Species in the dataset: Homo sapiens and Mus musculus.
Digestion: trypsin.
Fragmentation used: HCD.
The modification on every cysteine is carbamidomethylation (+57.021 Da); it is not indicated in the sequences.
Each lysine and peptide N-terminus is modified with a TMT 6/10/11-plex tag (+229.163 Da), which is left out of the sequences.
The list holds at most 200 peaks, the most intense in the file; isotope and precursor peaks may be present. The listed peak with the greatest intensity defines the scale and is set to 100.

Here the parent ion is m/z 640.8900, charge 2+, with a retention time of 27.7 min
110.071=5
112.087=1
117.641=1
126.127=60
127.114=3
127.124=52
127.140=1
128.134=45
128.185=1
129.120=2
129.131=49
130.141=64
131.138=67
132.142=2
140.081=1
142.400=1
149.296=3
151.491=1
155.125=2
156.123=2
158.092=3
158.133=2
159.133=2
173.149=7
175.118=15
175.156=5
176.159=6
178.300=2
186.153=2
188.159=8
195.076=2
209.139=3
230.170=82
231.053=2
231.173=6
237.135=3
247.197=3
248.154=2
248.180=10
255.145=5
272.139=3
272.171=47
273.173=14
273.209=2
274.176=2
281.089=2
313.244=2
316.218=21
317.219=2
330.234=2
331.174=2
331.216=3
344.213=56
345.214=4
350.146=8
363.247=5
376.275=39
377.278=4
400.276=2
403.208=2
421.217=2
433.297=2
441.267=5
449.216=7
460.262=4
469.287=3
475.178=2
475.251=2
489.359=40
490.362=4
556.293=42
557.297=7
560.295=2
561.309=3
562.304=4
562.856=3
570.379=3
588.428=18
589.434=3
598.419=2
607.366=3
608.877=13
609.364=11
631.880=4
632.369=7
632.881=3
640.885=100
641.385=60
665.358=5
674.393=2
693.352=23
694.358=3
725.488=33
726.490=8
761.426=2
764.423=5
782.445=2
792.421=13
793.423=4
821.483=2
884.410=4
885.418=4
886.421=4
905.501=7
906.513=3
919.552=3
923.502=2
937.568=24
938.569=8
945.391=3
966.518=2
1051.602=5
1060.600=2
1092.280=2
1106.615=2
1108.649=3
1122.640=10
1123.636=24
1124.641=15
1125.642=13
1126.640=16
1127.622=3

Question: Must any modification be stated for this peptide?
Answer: No modifications to list.

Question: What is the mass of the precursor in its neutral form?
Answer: M = (m/z − 1.00728) × 2 = 1279.765 Da.

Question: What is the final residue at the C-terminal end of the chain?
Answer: K (lysine).

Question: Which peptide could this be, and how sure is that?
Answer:
1) NPDHVLK 99%

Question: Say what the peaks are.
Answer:
110.07	imm H
126.13	reporter
127.12	reporter
127.14	reporter
128.13	reporter
129.13	reporter
130.14	reporter
131.14	reporter
132.14	reporter+i
209.14	int HV-CO
230.17	tag ion
231.17	tag ion+i
237.14	int HV
316.22	a1
317.22	a1+i
344.21	b1
345.21	b1+i
350.15	int PDH
363.25	y4(2+)
376.28	y1
377.28	y1+i
441.27	b2
449.22	int PDHV
469.29	y6(2+)
489.36	y2
490.36	y2+i
556.29	b3
557.30	b3+i
588.43	y3
589.43	y3+i
631.88	p-H2O(2+)
640.89	p(2+)
641.39	p(2+)+i
665.36	a4
693.35	b4
694.36	b4+i
725.49	y4
726.49	y4+i
764.42	a5
792.42	b5
793.42	b5+i
905.50	b6
919.55	y6-H2O
937.57	y6
938.57	y6+i

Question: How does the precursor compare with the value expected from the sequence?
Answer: Calculated m/z 640.8900 implies an error of 0.0 ppm.

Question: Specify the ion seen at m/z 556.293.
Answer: The peak at m/z 556.293 is b3: the first 3 residues (NPD), charge 1+.